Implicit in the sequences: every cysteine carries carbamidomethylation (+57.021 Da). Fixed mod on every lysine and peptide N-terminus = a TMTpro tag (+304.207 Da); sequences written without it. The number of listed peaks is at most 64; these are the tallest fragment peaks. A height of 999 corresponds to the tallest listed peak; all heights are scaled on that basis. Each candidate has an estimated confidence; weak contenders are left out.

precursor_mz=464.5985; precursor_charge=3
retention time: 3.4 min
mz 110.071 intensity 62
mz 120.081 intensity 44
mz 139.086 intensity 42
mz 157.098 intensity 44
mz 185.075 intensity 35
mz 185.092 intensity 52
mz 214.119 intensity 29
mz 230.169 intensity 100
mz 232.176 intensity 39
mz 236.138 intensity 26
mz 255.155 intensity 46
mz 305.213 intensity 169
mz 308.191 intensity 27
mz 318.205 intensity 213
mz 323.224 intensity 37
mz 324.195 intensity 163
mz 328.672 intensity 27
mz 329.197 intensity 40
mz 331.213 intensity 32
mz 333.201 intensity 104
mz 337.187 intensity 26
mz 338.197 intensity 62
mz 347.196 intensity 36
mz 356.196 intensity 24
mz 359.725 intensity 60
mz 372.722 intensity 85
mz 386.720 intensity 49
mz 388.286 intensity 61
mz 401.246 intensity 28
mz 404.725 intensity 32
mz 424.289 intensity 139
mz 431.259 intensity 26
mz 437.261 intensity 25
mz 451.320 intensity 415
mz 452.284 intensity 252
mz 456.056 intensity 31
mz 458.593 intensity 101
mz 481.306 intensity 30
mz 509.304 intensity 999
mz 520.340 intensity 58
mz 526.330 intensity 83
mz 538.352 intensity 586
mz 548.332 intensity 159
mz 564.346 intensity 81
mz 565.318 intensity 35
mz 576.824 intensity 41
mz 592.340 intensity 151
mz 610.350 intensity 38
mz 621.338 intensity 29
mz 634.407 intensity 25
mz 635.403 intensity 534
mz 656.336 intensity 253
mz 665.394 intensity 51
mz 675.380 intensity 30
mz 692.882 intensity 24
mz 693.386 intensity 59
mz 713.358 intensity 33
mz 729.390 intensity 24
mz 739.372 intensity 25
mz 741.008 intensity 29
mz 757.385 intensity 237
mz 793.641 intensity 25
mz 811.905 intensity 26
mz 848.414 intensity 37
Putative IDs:
1) FGM[Oxidation]TPSK: almost certain
Mods: oxidation on M3 | Molecular formula: C50[13C]14H104N10[15N]4O17S | Calculated mass: 1390.7776 Da | Precursor mass error: -2.8 ppm | Matched intensity: 69% | Bond coverage: 6 of 6 | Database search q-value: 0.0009 | Source protein: Transitional endoplasmic reticulum ATPase (VCP, P55072) | Protein positions: 506-512
Explained peaks:
  451.320 y1 +K
  538.352 y2 +S
  635.403 y3 +P
  318.205 y3(2+)
  452.284 b1 +F
  509.304 b2 +G
  656.336 b3 +M[Oxidation]
  757.385 b4 +T
  520.340 y2-H2O
  359.725 y4-H2O(2+)
  592.340 b3-CH4SO
  693.386 b4-CH4SO
  739.372 b4-H2O
  424.289 a1
  481.306 a2
  729.390 a4
  458.593 precursor-H2O(3+)
  157.098 PS-CO internal
  185.092 PS internal
  120.081 Imm-F
  305.213 cleaved tag

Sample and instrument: Organism of origin: Homo sapiens. Sample details: run type: fraction series; material: spinal cord tissue; extract: high-pH reversed-phase peptide fraction; fraction: 25. The protease used was trypsin. Instrument: Orbitrap Astral (fragmentation by HCD).